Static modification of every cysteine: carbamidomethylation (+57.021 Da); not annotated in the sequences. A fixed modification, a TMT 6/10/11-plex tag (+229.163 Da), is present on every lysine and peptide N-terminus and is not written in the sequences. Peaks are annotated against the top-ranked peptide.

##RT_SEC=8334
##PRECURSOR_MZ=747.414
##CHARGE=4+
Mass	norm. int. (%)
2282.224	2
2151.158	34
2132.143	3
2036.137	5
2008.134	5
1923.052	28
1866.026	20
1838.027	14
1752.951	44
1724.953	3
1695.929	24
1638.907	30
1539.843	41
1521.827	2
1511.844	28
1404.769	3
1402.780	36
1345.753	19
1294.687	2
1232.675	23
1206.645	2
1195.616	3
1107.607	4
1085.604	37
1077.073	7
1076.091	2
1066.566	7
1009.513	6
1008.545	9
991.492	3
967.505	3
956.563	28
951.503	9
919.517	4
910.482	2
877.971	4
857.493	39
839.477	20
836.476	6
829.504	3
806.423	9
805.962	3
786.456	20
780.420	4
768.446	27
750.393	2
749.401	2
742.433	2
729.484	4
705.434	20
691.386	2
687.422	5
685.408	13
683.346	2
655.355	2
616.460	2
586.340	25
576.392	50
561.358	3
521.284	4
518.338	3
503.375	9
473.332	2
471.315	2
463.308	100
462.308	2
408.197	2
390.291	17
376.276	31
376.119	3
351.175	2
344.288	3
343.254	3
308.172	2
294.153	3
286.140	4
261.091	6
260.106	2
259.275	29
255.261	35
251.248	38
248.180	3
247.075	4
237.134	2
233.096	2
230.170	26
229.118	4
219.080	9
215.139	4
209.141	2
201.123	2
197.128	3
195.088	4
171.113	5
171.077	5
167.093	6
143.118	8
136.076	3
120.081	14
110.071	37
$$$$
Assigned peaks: 376.28: y1+ +K | 463.31: y2+ +S | 576.39: y3+ +I | 705.43: y4+ +E | 836.48: y5+ +M | 951.50: y6+ +D | 343.25: b1+ +L | 471.32: b3+ +GA | 586.34: b4+ +D | 685.41: b5+ +V | 786.46: b6+ +T | 857.49: b7+ +A | 956.56: b8+ +V | 1085.60: b9+ +E | 1232.68: b10+ +F | 1345.75: b11+ +L | 1402.78: b12+ +G | 1539.84: b13+ +H | 1638.91: b14+ +V | 1695.93: b15+ +G | 1752.95: b16+ +G | 1866.03: b17+ +I | 1923.05: b18+ +G | 2036.14: b19+ +I | 2151.16: b20+ +D | 1076.09: b20++ | 2282.22: b21+ +M | 687.42: y4-H2O+ | 768.45: b6-H2O+ | 839.48: b7-H2O+ | 1521.83: b13-H2O+ | 829.50: a7+ | 1511.84: a13+ | 1724.95: a16+ | 1838.03: a17+ | 2008.13: a19+ | 143.12: int. AV-CO | 167.09: int. GH-CO | 171.11: int. AV | 195.09: int. GH | 201.12: int. VT | 209.14: int. HV-CO | 219.08: int. DM-CO | 229.12: int. VE | 233.10: int. ME-CO | 237.13: int. HV | 247.08: int. DM | 261.09: int. ME | 286.14: int. ADV | 308.17: int. LGH | 351.18: int. GHVG | 376.12: int. DME | 110.07: H immonium | 120.08: F immonium | 230.17: whole tag
Hits: {"LGADVTAVEFLGHVGGIGIDMEISK": "secure"}
PTMs: only the fixed ones; Intensity explained: 78%; Bonds covered: 23 of 24; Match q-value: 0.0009; Protein: Dihydrolipoyl dehydrogenase, mitochondrial (Dld, O08749); Residues: 235-259; Taxon: Mus musculus; Precursor neutral mass: 2985.627 Da; Order not fixed by the main ion series: G2-A3

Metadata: Organism of origin: Mus musculus. Recorded for this sample: material: small intestinal organoids. Proteolytic enzyme: trypsin. Data acquired on Orbitrap Exploris 480.